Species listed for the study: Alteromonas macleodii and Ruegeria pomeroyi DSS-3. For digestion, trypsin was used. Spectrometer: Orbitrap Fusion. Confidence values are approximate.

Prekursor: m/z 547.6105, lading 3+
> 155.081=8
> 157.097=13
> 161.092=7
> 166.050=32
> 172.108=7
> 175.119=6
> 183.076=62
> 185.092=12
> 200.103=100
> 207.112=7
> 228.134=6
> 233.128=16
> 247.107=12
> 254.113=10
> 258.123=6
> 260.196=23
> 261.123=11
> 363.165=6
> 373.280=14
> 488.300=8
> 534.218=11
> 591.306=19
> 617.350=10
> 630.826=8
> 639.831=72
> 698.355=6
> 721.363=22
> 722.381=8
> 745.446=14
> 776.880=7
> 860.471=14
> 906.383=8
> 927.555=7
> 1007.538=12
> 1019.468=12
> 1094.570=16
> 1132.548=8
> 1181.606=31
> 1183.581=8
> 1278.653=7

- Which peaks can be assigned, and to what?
  200.103 [b2], 639.831 [y11(2+)], 183.076 [b2-NH3], 1181.606 [y10], 260.196 [y2], 721.363 [y12(2+)], 591.306 [y10(2+)], 1094.570 [y9], 233.128 [internal YP-CO], 860.471 [y7], 373.280 [y3], 745.446 [y6], 157.097 [internal PS-CO], 185.092 [internal PS], 1007.538 [y8], 261.123 [internal YP], 534.218 [internal PSSFD], 617.350 [y5], 630.826 [y11-H2O(2+)], 776.880 [y13-NH3(2+)], 172.108 [a2], 1278.653 [y11], 363.165 [b3]

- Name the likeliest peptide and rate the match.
  - AQYPSSFDKEDLLK: 99%

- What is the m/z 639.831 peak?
  At m/z 639.831: y11(2+), corresponding to the last 11 residues (PSSFDKEDLLK), charge 2+.

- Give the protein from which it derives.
  3-hydroxyacyl-[acyl-carrier-protein] dehydratase FabA (fabA, Q5LKD7, Ruegeria pomeroyi), residues 2 to 15.